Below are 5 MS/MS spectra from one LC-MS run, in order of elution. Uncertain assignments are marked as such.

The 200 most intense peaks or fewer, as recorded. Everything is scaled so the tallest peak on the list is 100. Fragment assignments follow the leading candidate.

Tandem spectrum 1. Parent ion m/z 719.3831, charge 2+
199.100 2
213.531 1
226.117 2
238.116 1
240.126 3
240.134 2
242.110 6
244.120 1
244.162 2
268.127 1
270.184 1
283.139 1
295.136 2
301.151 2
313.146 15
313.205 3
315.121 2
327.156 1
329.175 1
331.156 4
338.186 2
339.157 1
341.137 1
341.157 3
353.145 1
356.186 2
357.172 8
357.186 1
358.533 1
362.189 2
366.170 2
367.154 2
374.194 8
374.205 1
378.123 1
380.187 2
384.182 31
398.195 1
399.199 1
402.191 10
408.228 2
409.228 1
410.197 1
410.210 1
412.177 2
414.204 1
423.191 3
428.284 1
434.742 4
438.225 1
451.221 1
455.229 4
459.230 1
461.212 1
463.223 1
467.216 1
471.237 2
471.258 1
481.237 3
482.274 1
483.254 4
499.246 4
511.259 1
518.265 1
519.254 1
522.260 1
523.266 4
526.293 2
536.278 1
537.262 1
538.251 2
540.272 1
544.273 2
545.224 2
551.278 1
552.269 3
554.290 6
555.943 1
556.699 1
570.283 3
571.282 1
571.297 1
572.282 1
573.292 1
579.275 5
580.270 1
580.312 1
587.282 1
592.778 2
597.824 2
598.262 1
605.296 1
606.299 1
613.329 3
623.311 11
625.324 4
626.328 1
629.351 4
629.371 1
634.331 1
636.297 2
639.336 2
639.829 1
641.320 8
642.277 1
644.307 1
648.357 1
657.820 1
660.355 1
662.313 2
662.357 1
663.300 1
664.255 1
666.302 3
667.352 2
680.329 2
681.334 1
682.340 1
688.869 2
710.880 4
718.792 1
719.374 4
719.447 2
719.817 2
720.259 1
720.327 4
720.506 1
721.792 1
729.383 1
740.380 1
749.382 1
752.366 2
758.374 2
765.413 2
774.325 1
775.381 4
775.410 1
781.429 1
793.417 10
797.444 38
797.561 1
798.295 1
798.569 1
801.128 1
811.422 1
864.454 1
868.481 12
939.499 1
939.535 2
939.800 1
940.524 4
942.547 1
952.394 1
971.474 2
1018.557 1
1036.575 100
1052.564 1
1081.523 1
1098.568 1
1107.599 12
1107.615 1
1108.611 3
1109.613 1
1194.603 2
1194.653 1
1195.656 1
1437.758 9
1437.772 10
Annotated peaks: b3-H2O at 226.117; int APA at 240.134; y2 at 244.162; b4-H2O at 313.146; b4 at 331.156; int TSAP at 357.172; b5-H2O at 384.182; b5 at 402.191; y9²⁺ at 434.742; b6-H2O at 481.237; b6 at 499.246; b7-H2O at 552.269; int PAGNTI at 554.290; b7 at 570.283; b7 isotope at 571.282; y13²⁺ at 597.824; a8 at 613.329; b8-H2O at 623.311; y6 at 629.351; y14-H2O²⁺ at 639.336; y14-NH3²⁺ at 639.829; b8 at 641.320; y14²⁺ at 648.357; prec-NH3²⁺ at 710.880; y8 at 797.444; y9 at 868.481; y10 at 939.535; y11-H2O at 1018.557; y11 at 1036.575; b13 at 1081.523; y12 at 1107.615; b14 at 1194.603; y13 at 1194.653; y13 isotope at 1195.656; prec at 1437.758
Rank 1: AATSAPAAPAGNTIPK
Certainty: confident, 99%
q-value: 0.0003
Stretches of unproven order: P9-A10, G11-T13, P15-K16

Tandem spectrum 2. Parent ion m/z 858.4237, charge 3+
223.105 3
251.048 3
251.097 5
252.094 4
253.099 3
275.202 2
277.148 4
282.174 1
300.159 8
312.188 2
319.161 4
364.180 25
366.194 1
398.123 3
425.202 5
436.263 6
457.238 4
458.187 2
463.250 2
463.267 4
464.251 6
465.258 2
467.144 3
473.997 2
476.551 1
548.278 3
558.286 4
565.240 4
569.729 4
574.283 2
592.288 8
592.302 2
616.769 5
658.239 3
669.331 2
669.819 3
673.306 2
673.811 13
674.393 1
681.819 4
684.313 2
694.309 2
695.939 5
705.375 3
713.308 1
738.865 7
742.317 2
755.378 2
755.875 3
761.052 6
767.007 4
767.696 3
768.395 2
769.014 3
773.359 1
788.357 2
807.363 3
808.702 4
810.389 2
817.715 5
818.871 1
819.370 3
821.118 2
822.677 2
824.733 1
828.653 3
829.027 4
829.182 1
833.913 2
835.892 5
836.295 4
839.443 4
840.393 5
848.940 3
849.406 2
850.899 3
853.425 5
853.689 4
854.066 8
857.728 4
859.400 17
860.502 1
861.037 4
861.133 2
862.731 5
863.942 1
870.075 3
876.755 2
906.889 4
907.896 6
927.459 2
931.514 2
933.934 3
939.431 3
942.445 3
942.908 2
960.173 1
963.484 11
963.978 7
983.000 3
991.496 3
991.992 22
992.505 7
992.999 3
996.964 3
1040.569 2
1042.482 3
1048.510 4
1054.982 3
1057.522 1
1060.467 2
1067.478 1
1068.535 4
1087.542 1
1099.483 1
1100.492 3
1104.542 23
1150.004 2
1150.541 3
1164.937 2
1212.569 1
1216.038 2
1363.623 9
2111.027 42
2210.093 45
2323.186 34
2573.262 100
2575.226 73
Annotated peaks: no assignments
Rank 1: unknown

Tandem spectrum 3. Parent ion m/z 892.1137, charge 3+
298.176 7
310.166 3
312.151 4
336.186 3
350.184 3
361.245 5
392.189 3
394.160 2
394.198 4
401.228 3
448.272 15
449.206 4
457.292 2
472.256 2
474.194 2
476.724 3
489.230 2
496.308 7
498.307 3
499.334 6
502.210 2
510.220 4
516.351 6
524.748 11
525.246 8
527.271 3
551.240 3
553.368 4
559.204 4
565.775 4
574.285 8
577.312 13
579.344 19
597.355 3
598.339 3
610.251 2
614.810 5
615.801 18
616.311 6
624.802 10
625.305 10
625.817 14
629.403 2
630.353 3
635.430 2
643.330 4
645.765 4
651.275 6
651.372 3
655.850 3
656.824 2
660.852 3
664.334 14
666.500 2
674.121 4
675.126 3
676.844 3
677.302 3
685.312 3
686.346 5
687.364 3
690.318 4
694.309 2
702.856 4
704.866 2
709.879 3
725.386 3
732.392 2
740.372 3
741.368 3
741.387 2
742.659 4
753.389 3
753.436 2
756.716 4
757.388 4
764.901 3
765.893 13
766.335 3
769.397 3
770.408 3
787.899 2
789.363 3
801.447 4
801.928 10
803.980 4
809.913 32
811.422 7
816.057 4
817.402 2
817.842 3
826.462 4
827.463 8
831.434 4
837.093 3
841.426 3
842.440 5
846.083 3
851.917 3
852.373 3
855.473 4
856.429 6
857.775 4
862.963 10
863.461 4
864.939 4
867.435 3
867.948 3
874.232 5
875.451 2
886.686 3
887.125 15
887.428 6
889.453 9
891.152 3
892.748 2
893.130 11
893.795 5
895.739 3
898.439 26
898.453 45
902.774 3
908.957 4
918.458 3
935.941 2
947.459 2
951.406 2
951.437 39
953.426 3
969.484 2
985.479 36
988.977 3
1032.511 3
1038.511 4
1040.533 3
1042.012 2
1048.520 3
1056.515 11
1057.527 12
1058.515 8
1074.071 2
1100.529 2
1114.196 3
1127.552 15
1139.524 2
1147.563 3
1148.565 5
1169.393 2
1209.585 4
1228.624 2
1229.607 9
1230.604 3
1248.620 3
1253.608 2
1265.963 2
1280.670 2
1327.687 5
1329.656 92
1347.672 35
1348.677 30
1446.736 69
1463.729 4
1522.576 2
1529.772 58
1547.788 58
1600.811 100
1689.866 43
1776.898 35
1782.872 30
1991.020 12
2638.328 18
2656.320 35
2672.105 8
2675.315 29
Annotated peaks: int PVT at 298.176; y3 at 361.245; int TYE at 394.160; y4 at 448.272; int PVTVV at 496.308; b9²⁺ at 524.748; b9²⁺ isotope at 525.246; b10-NH3²⁺ at 565.775; b10²⁺ at 574.285; y5 at 577.312; int PVTVVT at 597.355; y12²⁺ at 614.810; b11-H2O²⁺ at 615.801; b11²⁺ at 624.802; b11²⁺ isotope at 625.305; y13²⁺ at 664.334; b5 at 694.309; y14-H2O²⁺ at 704.866; y6 at 740.372; b14-NH3²⁺ at 765.893; b15²⁺ at 809.913; y7 at 841.426; b7 at 852.373; y8 at 898.453; b18-NH3²⁺ at 908.957; b8 at 951.437; y9 at 985.479; y10-H2O at 1038.511; y10 at 1056.515; y10 isotope at 1057.527; y11 at 1127.552; b10 at 1147.563; b22-H2O²⁺ at 1148.565; b11 at 1248.620; y13 at 1327.687; b12-H2O at 1329.656; b12 at 1347.672; b12 isotope at 1348.677; b13 at 1446.736; b14-H2O at 1529.772; b14 at 1547.788; b15-H2O at 1600.811; b16 at 1689.866; b17 at 1776.898
Rank 1: (+57.02)-KYTDETGVPVTVVTAASGTYESTLK
Certainty: doubtful, 15%
Close rivals: KYTD(+57.02)ETGVPVTVVTAASGTYESTLK (doubtful, 15%); KYTDE(+57.02)TGVPVTVVTAASGTYESTLK (doubtful, 15%); K(+57.02)YTDETGVPVTVVTAASGTYESTLK (doubtful, 10%); something unlisted (tentative, 45%)

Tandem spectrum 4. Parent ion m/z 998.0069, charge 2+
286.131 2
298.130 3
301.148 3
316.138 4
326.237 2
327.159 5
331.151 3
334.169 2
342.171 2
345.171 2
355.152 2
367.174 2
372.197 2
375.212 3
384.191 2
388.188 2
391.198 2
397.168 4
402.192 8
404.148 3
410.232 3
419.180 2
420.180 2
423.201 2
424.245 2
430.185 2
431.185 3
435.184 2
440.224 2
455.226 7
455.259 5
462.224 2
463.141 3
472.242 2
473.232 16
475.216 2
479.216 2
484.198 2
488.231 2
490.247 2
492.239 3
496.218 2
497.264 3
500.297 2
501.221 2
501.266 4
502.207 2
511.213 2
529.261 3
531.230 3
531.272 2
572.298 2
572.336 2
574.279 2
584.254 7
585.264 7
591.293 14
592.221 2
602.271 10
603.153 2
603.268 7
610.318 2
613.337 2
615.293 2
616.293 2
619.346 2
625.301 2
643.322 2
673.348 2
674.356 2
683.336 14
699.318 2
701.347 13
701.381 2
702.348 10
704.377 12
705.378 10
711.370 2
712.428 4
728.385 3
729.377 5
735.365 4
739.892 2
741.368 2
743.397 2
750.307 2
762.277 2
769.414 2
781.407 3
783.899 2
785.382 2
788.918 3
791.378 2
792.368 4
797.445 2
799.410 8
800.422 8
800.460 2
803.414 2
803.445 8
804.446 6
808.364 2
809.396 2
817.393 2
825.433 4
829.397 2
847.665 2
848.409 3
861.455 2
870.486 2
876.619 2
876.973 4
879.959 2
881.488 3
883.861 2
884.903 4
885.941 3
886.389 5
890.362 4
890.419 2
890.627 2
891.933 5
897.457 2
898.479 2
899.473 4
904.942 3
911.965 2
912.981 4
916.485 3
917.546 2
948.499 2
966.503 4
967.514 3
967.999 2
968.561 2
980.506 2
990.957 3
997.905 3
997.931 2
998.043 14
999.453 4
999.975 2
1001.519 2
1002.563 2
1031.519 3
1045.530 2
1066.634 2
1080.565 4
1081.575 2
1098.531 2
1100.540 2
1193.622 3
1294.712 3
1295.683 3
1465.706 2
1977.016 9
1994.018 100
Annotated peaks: int AGTA at 301.148; b5-H2O at 384.191; b5 at 402.192; b6-H2O at 455.226; y4-H2O at 472.242; b6 at 473.232; y4 at 490.247; int TINY at 492.239; y5-NH3 at 574.279; b7-H2O at 584.254; y5 at 591.293; b7 at 602.271; a8 at 673.348; b8-H2O at 683.336; b8 at 701.347; b8 isotope at 702.348; y6 at 704.377; y6 isotope at 705.378; y14-NH3²⁺ at 788.918; y7 at 803.445; y7 isotope at 804.446; b10-H2O at 897.457; y17²⁺ at 911.965; y8-H2O at 948.499; y8 at 966.503; y8 isotope at 967.514; y9 at 1080.565; y9 isotope at 1081.575; y10 at 1193.622
Rank 1: TAGTAAEVTINYVITDVEK
Certainty: confident, 99%
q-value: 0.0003
Stretches of unproven order: T1-A2, G3-A5, D16-K19

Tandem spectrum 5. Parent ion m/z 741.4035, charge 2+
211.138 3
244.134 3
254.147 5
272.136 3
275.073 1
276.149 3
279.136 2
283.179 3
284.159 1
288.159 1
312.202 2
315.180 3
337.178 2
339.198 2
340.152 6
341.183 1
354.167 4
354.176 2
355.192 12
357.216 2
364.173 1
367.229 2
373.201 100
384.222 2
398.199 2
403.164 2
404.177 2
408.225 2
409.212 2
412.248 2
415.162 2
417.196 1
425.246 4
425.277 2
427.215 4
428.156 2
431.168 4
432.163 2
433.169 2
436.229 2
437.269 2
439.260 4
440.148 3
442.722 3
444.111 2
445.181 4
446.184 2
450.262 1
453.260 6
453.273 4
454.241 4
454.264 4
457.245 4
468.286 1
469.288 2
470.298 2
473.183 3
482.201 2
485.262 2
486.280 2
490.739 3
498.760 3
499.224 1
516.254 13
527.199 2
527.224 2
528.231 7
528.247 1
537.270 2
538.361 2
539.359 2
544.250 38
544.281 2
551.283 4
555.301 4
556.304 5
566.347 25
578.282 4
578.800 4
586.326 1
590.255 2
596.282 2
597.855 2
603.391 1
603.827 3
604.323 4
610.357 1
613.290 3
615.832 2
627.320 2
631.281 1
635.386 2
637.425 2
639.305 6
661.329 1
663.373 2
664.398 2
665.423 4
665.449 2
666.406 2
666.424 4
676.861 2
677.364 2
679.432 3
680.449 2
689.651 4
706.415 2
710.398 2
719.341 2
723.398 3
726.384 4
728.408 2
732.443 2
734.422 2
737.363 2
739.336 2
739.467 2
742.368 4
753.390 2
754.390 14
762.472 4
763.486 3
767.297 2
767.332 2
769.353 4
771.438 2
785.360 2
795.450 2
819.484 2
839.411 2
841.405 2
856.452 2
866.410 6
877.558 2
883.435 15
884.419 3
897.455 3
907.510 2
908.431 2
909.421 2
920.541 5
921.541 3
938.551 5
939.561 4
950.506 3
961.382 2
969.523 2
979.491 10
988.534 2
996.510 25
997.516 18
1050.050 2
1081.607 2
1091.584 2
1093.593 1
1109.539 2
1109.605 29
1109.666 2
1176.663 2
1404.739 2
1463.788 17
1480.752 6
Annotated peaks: int PVG at 254.147; y3 at 276.149; y4-H2O at 355.192; int IPVG at 367.229; y4 at 373.201; b4 at 431.168; int GNC(+57.02)L at 445.181; int GNC(+57.02)L isotope at 446.184; y5-H2O at 468.286; y5 at 486.280; a5 at 516.254; b5-NH3 at 527.224; b5 at 544.250; int PLELI at 566.347; y7-H2O at 710.398; y7 at 728.408; b7-NH3 at 737.363; b7 at 754.390; b8-NH3 at 866.410; b8 at 883.435; y9-H2O at 920.541; y9-H2O isotope at 921.541; y9 at 938.551; y9 isotope at 939.561; b9-NH3 at 979.491; b9 at 996.510; b9 isotope at 997.516; a10 at 1081.607; b10-H2O at 1091.584; b10 at 1109.605
Rank 1: VGNC(+57.02)LPLELIPVGT
Certainty: fairly confident, 90%
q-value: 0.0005
Stretches of unproven order: V1-C4, P6-L7, V12-T14

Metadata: Enzyme: trypsin.